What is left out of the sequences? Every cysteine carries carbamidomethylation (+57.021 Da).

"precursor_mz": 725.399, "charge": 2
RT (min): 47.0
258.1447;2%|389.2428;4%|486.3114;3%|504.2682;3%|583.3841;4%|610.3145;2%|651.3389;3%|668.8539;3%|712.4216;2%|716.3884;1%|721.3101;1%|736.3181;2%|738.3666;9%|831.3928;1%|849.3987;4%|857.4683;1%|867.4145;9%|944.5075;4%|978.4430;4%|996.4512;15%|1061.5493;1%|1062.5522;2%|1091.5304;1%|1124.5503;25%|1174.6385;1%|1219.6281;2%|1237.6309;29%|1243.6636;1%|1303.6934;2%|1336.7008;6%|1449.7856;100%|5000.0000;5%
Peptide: LVLKEESFDLEK (firm)
Cleavages seen: 11 of 11
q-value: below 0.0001
Fragment assignments: 389.2428 -> y3+; 504.2682 -> y4+; 651.3389 -> y5+; 738.3666 -> y6+; 867.4145 -> y7+; 996.4512 -> y8+; 1124.5503 -> y9+; 1237.6309 -> y10+; 1336.7008 -> y11+; 668.8539 -> y11++; 583.3841 -> b5+; 712.4216 -> b6+; 1061.5493 -> b9+; 1174.6385 -> b10+; 1303.6934 -> b11+; 258.1447 -> y2-H2O+; 849.3987 -> y7-H2O+; 978.4430 -> y8-H2O+; 1219.6281 -> y10-H2O+; 610.3145 -> y10-H2O++; 716.3884 -> prec-H2O++; 1449.7856 -> prec+; 1062.5522 -> b9+ isotope

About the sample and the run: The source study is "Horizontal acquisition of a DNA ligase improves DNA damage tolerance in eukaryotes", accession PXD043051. Biological source: Adineta vaga. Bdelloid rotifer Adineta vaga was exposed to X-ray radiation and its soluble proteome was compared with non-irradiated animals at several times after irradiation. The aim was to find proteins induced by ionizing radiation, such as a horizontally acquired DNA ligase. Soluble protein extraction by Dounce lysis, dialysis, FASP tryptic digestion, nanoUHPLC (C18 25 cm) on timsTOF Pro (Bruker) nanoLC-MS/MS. Sample conditions: material: whole animal soluble protein extract. enzyme=trypsin. Instrument of acquisition: timsTOF Pro.